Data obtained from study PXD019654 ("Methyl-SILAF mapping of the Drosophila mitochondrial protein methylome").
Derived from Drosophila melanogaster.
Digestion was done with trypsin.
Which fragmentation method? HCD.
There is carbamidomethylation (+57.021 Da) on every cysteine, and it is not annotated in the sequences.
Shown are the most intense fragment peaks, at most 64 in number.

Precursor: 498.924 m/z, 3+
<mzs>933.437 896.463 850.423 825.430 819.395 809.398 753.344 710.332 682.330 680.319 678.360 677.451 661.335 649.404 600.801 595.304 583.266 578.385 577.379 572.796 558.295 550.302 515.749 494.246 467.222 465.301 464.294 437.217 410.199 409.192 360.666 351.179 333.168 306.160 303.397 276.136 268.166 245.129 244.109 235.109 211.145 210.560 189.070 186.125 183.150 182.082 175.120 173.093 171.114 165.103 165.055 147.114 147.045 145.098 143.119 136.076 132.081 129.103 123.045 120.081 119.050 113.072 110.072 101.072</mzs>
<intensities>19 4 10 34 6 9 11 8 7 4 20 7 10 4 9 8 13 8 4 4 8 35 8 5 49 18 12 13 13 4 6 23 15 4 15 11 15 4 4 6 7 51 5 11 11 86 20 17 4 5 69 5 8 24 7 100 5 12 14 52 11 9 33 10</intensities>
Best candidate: NVHPSFHNPLGLY (very high, 99%)
Modified residues: none | Monoisotopic mass: 1493.7415 Da | Backbone bonds with an ion: 7 of 12 | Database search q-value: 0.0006 | Protein: Electron transfer flavoprotein-ubiquinone oxidoreductase (Etf-QO, Q7JWF1) | Protein positions: 441-453 | Taxon: Drosophila melanogaster | Termini: one end was not made by the enzyme
Interpreted peaks:
182.082  y1
572.796  y10(2+)
351.179  b3
682.330  b6
819.395  b7
410.199  b7(2+)
933.437  b8
467.222  b8(2+)
515.749  b9(2+)
600.801  b11(2+)
333.168  b3-18
186.125  a2
143.119  internal-LG-28
171.114  internal-LG
183.150  internal-PL-28
211.145  internal-PL
235.109  internal-SF
268.166  internal-PLG
583.266  internal-PSFHN
680.319  internal-PSFHNP
110.072  Imm-H
120.081  Imm-F
136.076  Imm-Y